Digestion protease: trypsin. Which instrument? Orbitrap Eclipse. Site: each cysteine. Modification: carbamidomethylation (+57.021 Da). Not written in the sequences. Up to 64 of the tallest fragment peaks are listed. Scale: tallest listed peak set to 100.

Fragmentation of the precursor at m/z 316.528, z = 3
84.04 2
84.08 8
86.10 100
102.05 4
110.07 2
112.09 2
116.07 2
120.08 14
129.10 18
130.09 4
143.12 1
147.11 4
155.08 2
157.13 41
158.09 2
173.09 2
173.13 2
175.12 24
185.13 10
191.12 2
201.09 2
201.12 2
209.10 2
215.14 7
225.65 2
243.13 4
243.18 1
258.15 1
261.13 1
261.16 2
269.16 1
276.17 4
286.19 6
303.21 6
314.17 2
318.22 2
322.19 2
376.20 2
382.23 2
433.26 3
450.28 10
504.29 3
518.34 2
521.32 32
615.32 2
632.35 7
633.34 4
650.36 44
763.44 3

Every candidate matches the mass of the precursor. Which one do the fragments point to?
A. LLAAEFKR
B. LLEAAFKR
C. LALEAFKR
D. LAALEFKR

Option C: LALEAFKR. The b and y ions that match come to 5 for A, 6 for B, 10 for C and 7 for D.

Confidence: high, 99%
Marked peaks: y1 = 175.12; y2 = 303.21; y3 = 450.28; y3(2+) = 225.65; y4 = 521.32; y4(2+) = 261.16; y5 = 650.36; y6 = 763.44; y6(2+) = 382.23; b2 = 185.13; y1-17 = 158.09; y2-17 = 286.19; y3-17 = 433.26; y4-17 = 504.29; y5-18 = 632.35; y5-17 = 633.34; a2 = 157.13; int. EA-28 = 173.09; int. EA = 201.09; int. LE-28 = 215.14; int. LE = 243.13; int. FK = 276.17; int. ALE = 314.17; imm. E-18 = 84.04; imm. K-17 = 84.08; imm. L/I = 86.10; imm. E = 102.05; imm. R-17 = 112.09; imm. F = 120.08